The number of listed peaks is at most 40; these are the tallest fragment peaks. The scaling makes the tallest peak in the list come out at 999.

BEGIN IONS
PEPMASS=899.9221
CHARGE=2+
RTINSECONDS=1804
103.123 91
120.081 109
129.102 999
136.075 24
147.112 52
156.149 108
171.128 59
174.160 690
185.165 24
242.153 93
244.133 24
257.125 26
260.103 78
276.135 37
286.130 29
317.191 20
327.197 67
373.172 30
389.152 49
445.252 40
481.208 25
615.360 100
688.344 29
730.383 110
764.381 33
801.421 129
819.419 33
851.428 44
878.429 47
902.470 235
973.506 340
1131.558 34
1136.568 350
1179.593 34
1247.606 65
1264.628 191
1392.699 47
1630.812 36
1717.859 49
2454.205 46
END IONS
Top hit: DGSFQQYATADAVQAAR - 99%
Calculated mass: 1797.8282 Da; Share of listed intensity explained: 38%; Bonds covered: 10 of 16; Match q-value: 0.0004
Matched peaks:
317.191: y3
445.252: y4
615.360: y6
730.383: y7
801.421: y8
902.470: y9
973.506: y10
1136.568: y11
1264.628: y12
1392.699: y13
1247.606: y12-NH3
120.081: immonium F
136.075: immonium Y

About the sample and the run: Enzyme: trypsin.